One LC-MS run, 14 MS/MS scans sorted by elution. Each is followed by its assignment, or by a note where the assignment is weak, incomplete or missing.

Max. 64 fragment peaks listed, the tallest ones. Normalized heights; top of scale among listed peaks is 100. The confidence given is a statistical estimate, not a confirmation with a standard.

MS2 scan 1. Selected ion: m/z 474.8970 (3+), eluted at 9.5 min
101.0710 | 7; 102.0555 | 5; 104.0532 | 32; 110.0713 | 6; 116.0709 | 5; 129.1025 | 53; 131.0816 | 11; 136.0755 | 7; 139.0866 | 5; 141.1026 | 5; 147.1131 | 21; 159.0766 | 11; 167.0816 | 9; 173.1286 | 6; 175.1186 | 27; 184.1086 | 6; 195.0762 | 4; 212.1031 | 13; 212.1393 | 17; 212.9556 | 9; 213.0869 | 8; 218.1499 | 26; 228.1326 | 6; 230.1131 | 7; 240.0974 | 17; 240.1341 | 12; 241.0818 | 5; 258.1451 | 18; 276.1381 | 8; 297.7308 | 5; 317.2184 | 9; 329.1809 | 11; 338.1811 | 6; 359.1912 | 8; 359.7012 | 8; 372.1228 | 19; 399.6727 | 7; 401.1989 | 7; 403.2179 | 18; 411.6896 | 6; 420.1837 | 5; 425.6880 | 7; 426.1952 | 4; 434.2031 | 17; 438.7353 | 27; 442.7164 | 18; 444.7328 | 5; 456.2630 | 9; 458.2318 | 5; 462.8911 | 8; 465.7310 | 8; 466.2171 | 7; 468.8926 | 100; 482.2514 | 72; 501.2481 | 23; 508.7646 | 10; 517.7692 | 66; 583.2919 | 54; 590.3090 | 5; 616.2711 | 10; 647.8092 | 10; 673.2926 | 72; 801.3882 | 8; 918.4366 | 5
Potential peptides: none found

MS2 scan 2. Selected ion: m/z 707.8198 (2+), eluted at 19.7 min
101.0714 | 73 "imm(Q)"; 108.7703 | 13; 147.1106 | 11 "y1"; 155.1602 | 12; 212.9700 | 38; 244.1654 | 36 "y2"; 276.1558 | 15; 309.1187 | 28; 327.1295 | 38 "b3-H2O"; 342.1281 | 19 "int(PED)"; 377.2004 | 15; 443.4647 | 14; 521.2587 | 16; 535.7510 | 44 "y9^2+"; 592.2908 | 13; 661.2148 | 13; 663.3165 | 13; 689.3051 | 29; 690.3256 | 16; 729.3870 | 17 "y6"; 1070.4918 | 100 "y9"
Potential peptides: {"ESQPEDEEVQPK": "90%"}
Modified residues: none; Chemical formula: C58H91N15O26; Intensity explained: 59%; Protein's organism: Bos taurus; Residues whose order the peaks leave open: E1-Q3, P4-D6, E7-Q10

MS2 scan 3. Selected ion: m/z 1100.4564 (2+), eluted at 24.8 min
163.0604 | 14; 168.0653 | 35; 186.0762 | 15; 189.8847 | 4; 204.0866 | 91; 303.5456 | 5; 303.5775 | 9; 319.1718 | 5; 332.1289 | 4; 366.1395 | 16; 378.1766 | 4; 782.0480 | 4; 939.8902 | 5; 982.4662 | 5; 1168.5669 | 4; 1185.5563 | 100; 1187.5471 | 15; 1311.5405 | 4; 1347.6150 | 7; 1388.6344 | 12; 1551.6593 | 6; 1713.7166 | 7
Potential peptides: unidentified

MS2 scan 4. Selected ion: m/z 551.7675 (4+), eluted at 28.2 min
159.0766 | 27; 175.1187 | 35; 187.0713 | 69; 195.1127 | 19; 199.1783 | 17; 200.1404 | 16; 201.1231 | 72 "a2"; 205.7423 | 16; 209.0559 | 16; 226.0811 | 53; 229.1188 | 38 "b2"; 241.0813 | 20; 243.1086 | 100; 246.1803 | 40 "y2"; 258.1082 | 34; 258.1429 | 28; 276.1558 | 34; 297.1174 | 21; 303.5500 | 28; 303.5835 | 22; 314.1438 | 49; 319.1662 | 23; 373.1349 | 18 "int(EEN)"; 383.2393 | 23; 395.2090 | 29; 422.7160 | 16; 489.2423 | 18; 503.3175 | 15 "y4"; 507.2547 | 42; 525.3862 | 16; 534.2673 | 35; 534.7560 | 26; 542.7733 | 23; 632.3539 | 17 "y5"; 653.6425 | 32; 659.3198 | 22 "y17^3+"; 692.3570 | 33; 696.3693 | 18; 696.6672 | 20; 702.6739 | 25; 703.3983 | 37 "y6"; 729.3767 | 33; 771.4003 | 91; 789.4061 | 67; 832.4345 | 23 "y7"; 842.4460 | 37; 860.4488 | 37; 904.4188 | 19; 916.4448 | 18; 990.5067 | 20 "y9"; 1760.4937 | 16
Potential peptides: {"VEENNLKEEESAEAEKEVK": "90%"}
Modified residues: none; Chemical formula: C91H150N24O39; Intensity explained: 19%; Protein's organism: Bos taurus; Residues whose order the peaks leave open: V1-E2, E3-E10, S11-A12, K16-E17, V18-K19

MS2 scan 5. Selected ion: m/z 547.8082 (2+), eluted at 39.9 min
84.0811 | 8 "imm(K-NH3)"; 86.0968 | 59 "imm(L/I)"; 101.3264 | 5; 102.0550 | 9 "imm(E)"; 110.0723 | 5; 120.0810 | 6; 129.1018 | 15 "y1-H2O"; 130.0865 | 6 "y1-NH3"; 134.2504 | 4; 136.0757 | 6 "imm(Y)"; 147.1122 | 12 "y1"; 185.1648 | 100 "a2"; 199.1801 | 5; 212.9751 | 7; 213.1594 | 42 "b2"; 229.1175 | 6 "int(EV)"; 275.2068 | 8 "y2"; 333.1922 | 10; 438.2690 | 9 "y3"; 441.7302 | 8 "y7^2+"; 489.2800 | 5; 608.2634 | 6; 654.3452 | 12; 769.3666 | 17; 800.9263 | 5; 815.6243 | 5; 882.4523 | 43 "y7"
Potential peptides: {"LVSEVEYKK": "75%", "something unlisted": "25%"}

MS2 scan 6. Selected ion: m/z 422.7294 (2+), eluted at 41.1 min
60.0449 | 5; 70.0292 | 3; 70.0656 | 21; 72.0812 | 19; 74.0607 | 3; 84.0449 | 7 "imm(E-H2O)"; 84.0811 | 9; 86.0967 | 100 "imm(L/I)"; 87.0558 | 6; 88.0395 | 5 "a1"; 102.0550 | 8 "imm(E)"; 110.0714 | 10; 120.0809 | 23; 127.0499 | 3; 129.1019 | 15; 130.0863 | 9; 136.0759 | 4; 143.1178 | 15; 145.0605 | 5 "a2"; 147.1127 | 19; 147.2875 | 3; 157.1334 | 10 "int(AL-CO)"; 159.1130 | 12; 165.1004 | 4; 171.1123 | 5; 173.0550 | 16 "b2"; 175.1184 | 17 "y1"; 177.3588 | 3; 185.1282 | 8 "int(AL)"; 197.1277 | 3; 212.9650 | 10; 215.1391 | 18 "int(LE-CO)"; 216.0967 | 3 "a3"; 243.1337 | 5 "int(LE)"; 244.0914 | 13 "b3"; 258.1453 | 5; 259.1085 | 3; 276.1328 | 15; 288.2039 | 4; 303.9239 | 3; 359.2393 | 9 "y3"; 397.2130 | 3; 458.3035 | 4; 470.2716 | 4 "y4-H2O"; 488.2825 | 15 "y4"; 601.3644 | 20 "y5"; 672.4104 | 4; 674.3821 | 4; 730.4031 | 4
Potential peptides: {"DGALELAR": "70%", "GDALEALR": "10%", "something unlisted": "20%"}
Another sequence also explains some of the peaks.

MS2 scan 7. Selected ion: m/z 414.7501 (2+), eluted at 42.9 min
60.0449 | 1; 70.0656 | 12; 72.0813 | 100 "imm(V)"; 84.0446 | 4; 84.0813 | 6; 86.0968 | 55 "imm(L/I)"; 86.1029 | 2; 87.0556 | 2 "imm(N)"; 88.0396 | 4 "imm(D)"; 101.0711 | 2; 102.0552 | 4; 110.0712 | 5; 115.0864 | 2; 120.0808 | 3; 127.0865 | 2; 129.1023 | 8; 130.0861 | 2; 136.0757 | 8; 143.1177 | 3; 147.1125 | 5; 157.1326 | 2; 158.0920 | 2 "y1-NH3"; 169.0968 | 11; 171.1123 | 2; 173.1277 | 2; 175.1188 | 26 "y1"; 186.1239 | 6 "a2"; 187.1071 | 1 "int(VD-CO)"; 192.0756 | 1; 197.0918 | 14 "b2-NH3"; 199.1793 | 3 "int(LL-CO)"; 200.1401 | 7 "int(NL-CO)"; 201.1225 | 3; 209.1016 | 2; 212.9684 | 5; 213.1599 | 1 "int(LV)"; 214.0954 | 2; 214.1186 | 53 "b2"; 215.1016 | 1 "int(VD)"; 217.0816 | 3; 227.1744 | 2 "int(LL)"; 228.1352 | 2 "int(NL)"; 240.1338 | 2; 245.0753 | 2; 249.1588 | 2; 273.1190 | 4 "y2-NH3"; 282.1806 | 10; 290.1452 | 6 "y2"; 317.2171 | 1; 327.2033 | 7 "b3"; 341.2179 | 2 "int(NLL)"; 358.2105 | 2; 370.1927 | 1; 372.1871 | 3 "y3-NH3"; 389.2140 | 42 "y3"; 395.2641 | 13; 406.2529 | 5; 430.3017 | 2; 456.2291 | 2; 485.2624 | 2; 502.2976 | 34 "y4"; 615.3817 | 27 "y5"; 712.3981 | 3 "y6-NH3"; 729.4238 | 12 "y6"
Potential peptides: {"VNLLVDR": "95%"}
Modified residues: none; Chemical formula: C36H65N11O11; Intensity explained: 74%; Protein's organism: Bos taurus; Residues whose order the peaks leave open: none

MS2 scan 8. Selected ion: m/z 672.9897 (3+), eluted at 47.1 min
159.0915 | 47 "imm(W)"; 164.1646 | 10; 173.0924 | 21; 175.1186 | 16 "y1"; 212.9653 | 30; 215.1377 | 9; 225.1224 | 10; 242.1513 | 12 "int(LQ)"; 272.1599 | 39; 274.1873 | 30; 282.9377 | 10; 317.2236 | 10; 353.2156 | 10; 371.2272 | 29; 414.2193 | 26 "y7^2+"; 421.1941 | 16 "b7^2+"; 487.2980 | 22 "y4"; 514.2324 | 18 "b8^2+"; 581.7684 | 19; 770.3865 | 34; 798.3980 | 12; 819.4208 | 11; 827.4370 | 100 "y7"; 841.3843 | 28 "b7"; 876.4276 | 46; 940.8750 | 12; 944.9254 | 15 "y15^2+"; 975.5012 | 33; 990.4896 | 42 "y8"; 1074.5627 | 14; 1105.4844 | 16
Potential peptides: {"KYEAPDHWYPQDLQAR": "90%"}
Modified residues: none; Chemical formula: C92H129N25O27; Intensity explained: 46%; Residues whose order the peaks leave open: Y2-H7, P10-D12, L13-A15

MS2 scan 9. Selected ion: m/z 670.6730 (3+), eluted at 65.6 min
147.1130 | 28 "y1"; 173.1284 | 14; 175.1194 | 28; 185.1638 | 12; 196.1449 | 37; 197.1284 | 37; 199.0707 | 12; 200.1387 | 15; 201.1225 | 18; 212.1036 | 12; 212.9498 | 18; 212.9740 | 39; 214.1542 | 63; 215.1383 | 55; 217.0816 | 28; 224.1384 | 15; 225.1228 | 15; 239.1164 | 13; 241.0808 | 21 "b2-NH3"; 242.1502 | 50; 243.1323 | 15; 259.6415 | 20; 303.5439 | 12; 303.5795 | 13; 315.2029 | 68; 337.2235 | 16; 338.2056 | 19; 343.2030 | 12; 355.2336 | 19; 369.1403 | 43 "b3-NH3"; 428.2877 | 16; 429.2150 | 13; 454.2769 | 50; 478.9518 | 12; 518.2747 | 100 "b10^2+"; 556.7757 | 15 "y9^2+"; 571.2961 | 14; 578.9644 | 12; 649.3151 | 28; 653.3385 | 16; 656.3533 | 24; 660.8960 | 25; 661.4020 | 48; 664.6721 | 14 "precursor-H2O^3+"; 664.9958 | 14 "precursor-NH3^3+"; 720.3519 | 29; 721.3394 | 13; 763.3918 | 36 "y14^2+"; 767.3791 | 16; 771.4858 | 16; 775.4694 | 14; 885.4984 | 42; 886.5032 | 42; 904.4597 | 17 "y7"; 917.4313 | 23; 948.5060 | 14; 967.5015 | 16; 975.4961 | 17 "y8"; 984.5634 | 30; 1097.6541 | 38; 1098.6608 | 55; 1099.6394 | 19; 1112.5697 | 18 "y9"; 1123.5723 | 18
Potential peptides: {"QEQVTAAVAHALEQQMQK": "30%", "something unlisted": "70%"}

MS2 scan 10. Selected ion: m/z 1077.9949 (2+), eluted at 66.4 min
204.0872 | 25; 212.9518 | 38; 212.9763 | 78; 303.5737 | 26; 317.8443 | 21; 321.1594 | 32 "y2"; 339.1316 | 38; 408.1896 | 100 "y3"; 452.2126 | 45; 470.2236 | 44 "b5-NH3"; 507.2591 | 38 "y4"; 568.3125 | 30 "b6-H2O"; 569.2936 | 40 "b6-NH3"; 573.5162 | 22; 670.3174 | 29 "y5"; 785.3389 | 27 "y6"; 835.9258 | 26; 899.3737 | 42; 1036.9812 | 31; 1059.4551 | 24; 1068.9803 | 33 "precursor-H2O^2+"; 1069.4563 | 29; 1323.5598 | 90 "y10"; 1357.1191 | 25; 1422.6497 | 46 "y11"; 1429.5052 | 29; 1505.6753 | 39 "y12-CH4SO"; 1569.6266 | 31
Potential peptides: {"QTGSLVM[+15.9949]VNFYNDYVSC[+71.0371]K": "90%"}
Modified residues: oxidation on M7 and propionamide on C17; Chemical formula: C94H143N23O31S2; Intensity explained: 51%; Protein's organism: Bos taurus; Residues whose order the peaks leave open: Q1-M7, N9-N12, C17-K18

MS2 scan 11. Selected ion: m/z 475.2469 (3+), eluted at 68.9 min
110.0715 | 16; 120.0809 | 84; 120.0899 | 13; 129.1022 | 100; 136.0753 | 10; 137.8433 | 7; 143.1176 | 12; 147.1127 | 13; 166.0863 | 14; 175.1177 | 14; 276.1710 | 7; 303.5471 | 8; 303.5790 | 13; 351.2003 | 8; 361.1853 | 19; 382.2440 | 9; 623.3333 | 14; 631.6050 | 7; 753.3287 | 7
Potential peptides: not identified

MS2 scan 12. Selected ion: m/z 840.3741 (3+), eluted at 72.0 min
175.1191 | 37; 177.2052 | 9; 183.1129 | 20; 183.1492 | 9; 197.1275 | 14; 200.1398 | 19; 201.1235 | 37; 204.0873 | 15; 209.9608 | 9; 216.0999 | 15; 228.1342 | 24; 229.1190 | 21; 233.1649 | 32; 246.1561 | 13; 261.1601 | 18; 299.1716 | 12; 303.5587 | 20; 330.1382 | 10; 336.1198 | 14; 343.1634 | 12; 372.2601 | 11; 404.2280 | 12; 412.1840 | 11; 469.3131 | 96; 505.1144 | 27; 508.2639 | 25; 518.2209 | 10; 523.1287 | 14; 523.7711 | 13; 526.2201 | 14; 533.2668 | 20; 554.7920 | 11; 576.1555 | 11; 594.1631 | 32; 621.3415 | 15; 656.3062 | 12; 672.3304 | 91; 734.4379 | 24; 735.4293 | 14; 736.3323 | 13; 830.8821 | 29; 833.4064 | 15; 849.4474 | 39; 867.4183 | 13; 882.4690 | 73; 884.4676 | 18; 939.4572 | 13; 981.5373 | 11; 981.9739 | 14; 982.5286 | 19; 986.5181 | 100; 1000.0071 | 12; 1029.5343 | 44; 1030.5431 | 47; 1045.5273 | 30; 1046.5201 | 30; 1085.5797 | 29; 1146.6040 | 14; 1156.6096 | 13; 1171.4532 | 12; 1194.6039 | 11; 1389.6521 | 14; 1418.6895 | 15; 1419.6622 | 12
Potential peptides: no peptide assigned

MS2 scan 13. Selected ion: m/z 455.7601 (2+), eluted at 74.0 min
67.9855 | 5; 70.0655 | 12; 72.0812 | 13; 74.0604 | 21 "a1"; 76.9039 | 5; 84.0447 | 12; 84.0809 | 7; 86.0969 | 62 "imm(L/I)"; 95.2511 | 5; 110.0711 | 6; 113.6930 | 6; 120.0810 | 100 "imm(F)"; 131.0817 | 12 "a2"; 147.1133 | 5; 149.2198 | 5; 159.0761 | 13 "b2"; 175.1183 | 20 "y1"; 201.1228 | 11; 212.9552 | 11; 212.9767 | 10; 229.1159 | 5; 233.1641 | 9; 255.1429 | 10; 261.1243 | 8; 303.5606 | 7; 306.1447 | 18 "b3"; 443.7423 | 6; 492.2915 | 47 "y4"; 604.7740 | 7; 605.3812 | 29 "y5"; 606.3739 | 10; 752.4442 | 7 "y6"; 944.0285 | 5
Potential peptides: {"TGFLGFLR": "75%", "something unlisted": "25%"}

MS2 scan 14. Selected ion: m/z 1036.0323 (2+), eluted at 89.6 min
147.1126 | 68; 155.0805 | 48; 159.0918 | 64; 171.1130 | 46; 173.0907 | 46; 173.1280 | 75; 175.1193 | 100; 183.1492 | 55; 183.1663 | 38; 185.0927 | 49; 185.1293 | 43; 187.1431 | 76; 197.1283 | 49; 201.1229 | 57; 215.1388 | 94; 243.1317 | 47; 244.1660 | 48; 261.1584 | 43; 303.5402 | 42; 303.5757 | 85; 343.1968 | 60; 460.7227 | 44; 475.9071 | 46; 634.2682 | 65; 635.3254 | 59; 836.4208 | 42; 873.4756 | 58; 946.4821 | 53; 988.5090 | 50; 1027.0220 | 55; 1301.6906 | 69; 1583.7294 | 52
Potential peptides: none found

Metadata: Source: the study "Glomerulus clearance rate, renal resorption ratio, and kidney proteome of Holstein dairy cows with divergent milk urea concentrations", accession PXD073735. Derived from Bos taurus. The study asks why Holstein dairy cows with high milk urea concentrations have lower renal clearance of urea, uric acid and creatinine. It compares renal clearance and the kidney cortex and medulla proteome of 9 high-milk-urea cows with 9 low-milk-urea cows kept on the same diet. Sample conditions: strain: German Holstein; material: kidney cortex and medulla; medium: total mixed ration, 15% crude protein. Cleaved with trypsin. Analysis was carried out on Q Exactive HF.